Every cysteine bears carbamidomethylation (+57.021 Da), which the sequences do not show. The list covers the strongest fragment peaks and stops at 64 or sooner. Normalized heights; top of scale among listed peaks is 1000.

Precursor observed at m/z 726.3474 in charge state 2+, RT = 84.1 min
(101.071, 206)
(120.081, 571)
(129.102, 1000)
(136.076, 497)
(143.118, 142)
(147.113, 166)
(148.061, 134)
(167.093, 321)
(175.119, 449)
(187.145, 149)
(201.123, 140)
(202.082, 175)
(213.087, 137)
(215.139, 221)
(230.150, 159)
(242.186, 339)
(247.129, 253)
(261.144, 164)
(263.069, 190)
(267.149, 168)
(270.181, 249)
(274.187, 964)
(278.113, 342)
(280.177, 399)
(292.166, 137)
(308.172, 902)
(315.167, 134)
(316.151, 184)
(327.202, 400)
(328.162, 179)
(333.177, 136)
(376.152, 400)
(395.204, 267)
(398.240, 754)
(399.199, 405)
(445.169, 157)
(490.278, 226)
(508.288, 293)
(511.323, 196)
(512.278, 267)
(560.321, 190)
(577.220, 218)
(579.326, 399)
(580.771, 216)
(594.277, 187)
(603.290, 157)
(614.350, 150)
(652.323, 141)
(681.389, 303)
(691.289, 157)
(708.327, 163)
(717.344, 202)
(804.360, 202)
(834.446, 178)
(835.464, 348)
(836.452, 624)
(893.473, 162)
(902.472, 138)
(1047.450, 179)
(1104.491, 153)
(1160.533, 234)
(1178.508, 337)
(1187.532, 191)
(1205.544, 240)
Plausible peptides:
1. YKIDQHDYDVR	0.98
Matched intensity: 20% | Bonds covered: 5 of 10 | Neutral mass: 1450.680 Da
Ion assignments:
(101.071, 206) (imm(Q))
(120.081, 571) (?)
(129.102, 1000) (?)
(136.076, 497) (imm(Y))
(143.118, 142) (?)
(147.113, 166) (?)
(148.061, 134) (?)
(167.093, 321) (?)
(175.119, 449) (y1)
(187.145, 149) (?)
(201.123, 140) (?)
(202.082, 175) (?)
(213.087, 137) (?)
(215.139, 221) (?)
(230.150, 159) (?)
(242.186, 339) (?)
(247.129, 253) (?)
(261.144, 164) (?)
(263.069, 190) (?)
(267.149, 168) (?)
(270.181, 249) (?)
(274.187, 964) (y2)
(278.113, 342) (?)
(280.177, 399) (?)
(292.166, 137) (b2)
(308.172, 902) (?)
(315.167, 134) (?)
(316.151, 184) (?)
(327.202, 400) (?)
(328.162, 179) (?)
(333.177, 136) (?)
(376.152, 400) (?)
(395.204, 267) (?)
(398.240, 754) (?)
(399.199, 405) (?)
(445.169, 157) (?)
(490.278, 226) (?)
(508.288, 293) (?)
(511.323, 196) (?)
(512.278, 267) (?)
(560.321, 190) (?)
(577.220, 218) (?)
(579.326, 399) (?)
(580.771, 216) (y9++)
(594.277, 187) (?)
(603.290, 157) (?)
(614.350, 150) (?)
(652.323, 141) (?)
(681.389, 303) (?)
(691.289, 157) (?)
(708.327, 163) (?)
(717.344, 202) (p-H2O++)
(804.360, 202) (y6)
(834.446, 178) (?)
(835.464, 348) (?)
(836.452, 624) (?)
(893.473, 162) (?)
(902.472, 138) (?)
(1047.450, 179) (y8)
(1104.491, 153) (?)
(1160.533, 234) (y9)
(1178.508, 337) (b9)
(1187.532, 191) (?)
(1205.544, 240) (?)

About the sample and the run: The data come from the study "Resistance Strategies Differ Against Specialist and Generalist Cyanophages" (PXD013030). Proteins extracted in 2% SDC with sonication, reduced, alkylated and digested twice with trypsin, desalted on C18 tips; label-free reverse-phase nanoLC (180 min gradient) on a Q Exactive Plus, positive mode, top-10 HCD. Conditions of this sample: organism: Synechococcus; treatment: cyanophage infection. The digestion used trypsin. The peptide ions were fragmented by HCD.